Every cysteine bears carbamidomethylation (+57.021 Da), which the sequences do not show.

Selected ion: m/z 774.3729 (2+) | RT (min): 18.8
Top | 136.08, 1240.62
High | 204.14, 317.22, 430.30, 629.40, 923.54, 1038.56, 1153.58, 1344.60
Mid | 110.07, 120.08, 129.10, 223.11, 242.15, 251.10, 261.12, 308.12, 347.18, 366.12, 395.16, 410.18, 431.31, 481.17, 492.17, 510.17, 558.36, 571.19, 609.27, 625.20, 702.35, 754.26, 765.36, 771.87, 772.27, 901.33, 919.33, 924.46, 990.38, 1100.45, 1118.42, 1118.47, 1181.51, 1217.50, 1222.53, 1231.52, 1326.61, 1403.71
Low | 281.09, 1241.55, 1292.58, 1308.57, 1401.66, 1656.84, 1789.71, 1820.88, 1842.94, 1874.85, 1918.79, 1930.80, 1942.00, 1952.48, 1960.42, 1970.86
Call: SGYSDDFFAQILGK (99%)
Monoisotopic mass: 1546.7304 Da
Matched intensity: 75%
Bonds covered: 11 of 13
Neutral mass: 1546.731 Da
Interpreted peaks: immonium F (120.08), immonium Y (136.08), y2 (204.14), y3 (317.22), b4 (395.16), y4 (430.30), b5-H2O (492.17), y5 (558.36), b6 (625.20), y6 (629.40), y12++ (702.35), b7-H2O (754.26), parent-H2O++ (765.36), b7 (772.27), b8-H2O (901.33), b8 (919.33), y8 (923.54), b9 (990.38), y9 (1038.56), b10-H2O (1100.45), y10 (1153.58), b11 (1231.52), y11 (1240.62), b12-H2O (1326.61), b12 (1344.60), y12 (1403.71)

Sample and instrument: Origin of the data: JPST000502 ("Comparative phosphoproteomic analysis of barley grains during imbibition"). enzyme=trypsin. The experiment used TripleTOF 5600 as its mass spectrometer.